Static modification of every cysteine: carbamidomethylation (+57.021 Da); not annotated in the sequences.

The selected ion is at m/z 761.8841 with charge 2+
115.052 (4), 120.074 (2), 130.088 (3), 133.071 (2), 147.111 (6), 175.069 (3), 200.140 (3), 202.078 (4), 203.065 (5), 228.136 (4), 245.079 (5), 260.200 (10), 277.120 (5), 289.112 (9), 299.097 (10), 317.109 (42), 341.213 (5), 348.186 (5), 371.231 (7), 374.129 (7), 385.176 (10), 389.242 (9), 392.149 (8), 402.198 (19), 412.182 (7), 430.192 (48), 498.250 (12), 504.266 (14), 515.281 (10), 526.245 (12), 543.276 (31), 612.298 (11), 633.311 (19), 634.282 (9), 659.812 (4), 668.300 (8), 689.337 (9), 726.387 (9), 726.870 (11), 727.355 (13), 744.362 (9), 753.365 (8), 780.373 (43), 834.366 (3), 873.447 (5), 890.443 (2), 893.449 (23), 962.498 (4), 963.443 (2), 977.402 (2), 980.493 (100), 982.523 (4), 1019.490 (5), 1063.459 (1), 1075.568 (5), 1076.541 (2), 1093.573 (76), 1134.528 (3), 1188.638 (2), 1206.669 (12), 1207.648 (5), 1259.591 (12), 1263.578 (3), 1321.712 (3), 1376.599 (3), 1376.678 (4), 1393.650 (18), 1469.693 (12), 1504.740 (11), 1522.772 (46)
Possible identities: {"DSNLLSLFEDEIK": "firm, 99%"}
Modifications: none; Chemical formula: C67H107N15O25; Monoisotopic mass: 1521.7563 Da; Matched intensity: 69%; Bond coverage: 11 of 12; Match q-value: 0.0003
Peak assignments:
y8 980.493
y9 1093.573
b4 430.192
y6 780.373
b3 317.109
b5 543.276
y7 893.449
a4 402.198
y5 633.311
y4 504.266
b5-NH3 526.245
y10 1206.669
b6-H2O 612.298
y2 260.200
b3-H2O 299.097
a5 515.281
y3 389.242
a3 289.112
prec-NH3++ 753.365
y3-H2O 371.231
b4-H2O 412.182
y1 147.111
int(FE) 277.120
b9 1019.490
b2 203.065
b8-NH3 873.447
y9-H2O 1075.568
b12 1376.678
y8-H2O 962.498
int(NL) 228.136
y1-NH3 130.088
a2 175.069
int(NL-CO) 200.140
b10 1134.528
b11 1263.578
y9-NH3 1076.541
y10-H2O 1188.638

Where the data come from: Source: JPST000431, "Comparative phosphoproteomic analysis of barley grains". Conditions of this sample: organism: Hordeum vulgare; material: seed embryo; extract: phosphopeptide enrichment (HAMMOC). For digestion, trypsin was used. Note that the instrument was TripleTOF 5600.